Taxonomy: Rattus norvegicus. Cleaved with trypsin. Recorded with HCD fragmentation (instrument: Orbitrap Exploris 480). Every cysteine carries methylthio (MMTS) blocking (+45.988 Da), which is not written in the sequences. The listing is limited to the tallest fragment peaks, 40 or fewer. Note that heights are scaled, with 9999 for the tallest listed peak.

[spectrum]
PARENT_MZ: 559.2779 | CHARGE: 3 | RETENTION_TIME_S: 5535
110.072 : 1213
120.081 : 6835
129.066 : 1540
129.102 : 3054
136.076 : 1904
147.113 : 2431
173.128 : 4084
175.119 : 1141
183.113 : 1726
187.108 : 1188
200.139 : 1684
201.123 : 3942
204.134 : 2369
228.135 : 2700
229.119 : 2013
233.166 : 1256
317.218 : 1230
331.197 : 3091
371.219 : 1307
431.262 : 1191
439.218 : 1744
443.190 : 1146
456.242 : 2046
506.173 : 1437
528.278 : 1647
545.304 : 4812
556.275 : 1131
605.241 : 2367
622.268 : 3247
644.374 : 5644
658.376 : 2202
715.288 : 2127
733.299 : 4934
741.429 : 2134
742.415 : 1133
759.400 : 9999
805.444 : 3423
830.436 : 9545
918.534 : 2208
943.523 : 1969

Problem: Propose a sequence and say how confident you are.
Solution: QVIDCQLADVNNLGK, probability 0.99

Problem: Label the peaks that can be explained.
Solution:
ion	m/z
y1	147.113
y2	204.134
y3	317.218
y4	431.262
y5	545.304
y6	644.374
y7	759.400
y8	830.436
y9	943.523
b2	228.135
b4	456.242
b5	605.241
b6	733.299
y1-H2O	129.102
y2-NH3	187.108
y5-NH3	528.278
b4-NH3	439.218
b6-H2O	715.288
a2	200.139
internal ID-CO	201.123
internal ID	229.119
internal DVNN	443.190
internal IDCQ	506.173

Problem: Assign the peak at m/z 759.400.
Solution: m/z 759.400 is identified as y7, representing the last 7 residues (DVNNLGK), charge 1+.